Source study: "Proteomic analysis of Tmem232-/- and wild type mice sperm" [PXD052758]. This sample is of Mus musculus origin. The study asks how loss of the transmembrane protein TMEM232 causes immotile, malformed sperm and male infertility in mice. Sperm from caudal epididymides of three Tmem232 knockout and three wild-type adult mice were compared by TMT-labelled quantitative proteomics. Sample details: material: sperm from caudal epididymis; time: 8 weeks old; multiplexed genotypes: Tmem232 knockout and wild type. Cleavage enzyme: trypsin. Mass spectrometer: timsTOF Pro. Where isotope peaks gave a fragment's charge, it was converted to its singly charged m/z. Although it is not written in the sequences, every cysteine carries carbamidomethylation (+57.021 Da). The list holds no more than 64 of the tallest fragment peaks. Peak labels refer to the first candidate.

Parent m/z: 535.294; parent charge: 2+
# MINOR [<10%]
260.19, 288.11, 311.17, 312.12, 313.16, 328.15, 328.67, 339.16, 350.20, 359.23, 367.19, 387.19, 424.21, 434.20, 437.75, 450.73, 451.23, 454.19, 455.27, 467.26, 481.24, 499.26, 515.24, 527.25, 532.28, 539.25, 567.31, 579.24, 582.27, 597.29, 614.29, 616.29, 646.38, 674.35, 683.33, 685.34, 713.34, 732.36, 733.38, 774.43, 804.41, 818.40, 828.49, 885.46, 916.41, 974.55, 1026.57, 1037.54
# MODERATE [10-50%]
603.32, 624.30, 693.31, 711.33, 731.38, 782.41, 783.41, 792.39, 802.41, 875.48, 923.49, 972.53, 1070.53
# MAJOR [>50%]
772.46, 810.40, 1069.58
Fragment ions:
y(6) 646.38
y(7) +Q 774.43
y(8) +T 875.48
y(9) +P 972.53
b(4) 424.21
b(6) +AE 624.30
b(7) +S 711.33
b(8) +V 810.40
b(9) +I 923.49
b(7)-H2O 693.31
b(8)-H2O 792.39
a(7) 683.33
a(8) 782.41
parent 1069.58
int. AESV 387.19
Assignment: PPTQAESVIK (very strong)
Modifications: none
Molecular formula: C47H80N12O16
Theoretical neutral mass: 1068.5815 Da
Matched intensity: 50%
Bonds covered: 8 of 9
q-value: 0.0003
Protein's organism: Mus musculus